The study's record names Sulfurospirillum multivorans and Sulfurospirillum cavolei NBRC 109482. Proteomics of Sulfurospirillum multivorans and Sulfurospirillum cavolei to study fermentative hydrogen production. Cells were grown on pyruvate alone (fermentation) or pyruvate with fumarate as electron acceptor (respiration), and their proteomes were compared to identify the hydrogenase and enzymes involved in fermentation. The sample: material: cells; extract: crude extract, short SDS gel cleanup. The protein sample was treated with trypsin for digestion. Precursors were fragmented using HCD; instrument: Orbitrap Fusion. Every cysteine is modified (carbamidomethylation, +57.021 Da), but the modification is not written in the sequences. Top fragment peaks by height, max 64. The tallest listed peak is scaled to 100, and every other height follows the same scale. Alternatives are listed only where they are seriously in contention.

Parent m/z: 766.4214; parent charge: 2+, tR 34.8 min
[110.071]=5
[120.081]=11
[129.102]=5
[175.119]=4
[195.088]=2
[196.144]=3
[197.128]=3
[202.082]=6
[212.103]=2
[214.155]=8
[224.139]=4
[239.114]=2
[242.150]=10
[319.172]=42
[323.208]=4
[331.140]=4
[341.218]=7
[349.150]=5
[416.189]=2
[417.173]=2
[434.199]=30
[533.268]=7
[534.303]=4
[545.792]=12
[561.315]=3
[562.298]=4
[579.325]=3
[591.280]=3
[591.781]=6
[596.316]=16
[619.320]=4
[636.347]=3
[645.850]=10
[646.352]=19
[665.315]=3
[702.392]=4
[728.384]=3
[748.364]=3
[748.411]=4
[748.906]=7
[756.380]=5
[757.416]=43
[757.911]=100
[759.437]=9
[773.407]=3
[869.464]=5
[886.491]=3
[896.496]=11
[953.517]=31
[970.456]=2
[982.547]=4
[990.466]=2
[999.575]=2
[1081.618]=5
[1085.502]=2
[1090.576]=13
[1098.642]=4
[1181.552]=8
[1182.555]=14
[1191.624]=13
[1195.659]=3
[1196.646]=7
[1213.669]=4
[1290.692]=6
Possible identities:
#1 QLVTHGHILVN(+0.98)GSR, probability 0.99
Modified residues: deamidation on N11
Elemental formula: C66H110N22O20
Calculated monoisotopic mass: 1530.8267 Da
Mass error: +1.0 ppm
Backbone bonds with an ion: 12 of 13
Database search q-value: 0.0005
Neutral mass: 1530.828 Da
Stretches of unproven order: G12-S13
Identified fragments: 175.119 y_1, 319.172 y_3, 434.199 y_4, 533.268 y_5, 646.352 y_6, 759.437 y_7, 896.496 y_8, 953.517 y_9, 1090.576 y_10, 545.792 y_10 2+, 1191.624 y_11, 596.316 y_11 2+, 1290.692 y_12, 645.850 y_12 2+, 702.392 y_13 2+, 242.150 b_2, 341.218 b_3, 579.325 b_5, 636.347 b_6, 773.407 b_7, 886.491 b_8, 999.575 b_9, 1098.642 b_10, 1213.669 b_11, 416.189 y_4-H2O, 417.173 y_4-NH3, 224.139 b_2-H2O, 323.208 b_3-H2O, 561.315 b_5-H2O, 562.298 b_5-NH3, 619.320 b_6-NH3, 756.380 b_7-NH3, 869.464 b_8-NH3, 982.547 b_9-NH3, 1081.618 b_10-NH3, 1195.659 b_11-H2O, 1196.646 b_11-NH3, 214.155 a_2, 757.416 precursor-H2O 2+, 757.911 precursor-NH3 2+, 195.088 HG internal, 239.114 TH internal, 110.071 Imm-H